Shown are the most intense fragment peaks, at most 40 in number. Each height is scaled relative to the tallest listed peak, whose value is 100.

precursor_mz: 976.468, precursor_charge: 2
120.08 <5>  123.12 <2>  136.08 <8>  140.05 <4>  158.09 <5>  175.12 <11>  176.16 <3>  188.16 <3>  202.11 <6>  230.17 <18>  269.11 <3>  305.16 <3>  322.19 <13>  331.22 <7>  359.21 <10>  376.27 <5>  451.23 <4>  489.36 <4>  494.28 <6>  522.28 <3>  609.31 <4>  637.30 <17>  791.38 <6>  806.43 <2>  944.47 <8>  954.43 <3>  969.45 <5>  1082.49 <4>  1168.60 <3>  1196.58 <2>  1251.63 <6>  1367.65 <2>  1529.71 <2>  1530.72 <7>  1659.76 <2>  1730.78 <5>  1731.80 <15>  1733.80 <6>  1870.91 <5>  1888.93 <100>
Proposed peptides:
- (tmt)-EYDM(ox)AYQILEEFR (confidence 99%)
Elemental formula: C85[13C]4H131N18[15N]O28S
Theoretical neutral mass: 1950.9236 Da
Matched intensity: 46%
Protein match: N-alpha-acetyltransferase 15, NatA auxiliary subunit (NEMVEDRAFT_v1g107042, A7S752)
Protein positions: 164-176
Observed mass: 1950.921 Da
Stretches of unproven order: A5-Q7, I8-E10
Peak annotations: F immonium at 120.08, Y immonium at 136.08, y1-17 at 158.09, y1 at 175.12, cleaved tag at 230.17, y2-17 at 305.16, y2 at 322.19, a1 at 331.22, b1 at 359.21, y3 at 451.23, a2 at 494.28, b2 at 522.28, a3 at 609.31, b3 at 637.30, b5-64 at 791.38, y6 at 806.43, prec-64^2 at 944.47, b6-64 at 954.43, b7-64 at 1082.49, y9 at 1168.60, y10-64 at 1251.63, y12-64 at 1529.71

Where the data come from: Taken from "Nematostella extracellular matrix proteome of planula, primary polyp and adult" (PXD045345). The sample comes from Nematostella vectensis. Sample conditions: material: decellularized mesoglea (extracellular matrix). The proteins had been digested by trypsin. These spectra were measured on Q Exactive.